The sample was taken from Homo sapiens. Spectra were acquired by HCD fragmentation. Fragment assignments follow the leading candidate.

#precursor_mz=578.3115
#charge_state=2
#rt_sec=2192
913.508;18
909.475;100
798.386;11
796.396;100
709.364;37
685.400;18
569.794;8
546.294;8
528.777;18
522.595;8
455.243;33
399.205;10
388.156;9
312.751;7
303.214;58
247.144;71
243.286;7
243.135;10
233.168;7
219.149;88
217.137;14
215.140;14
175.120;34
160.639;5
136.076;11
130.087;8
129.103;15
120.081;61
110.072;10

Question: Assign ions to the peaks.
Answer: 120.081 -> immonium F | 136.076 -> immonium Y | 175.120 -> y1 | 219.149 -> a2 | 247.144 -> b2 | 303.214 -> y2 | 455.243 -> y7++ | 528.777 -> y8++ | 546.294 -> y4 | 569.794 -> precursor-NH3++ | 709.364 -> y5 | 796.396 -> y6 | 909.475 -> y7

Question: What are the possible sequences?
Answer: VFLSYQDKR (99%)

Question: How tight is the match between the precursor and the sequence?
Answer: Using the theoretical m/z of 578.3115, one obtains an error of 0.0 ppm.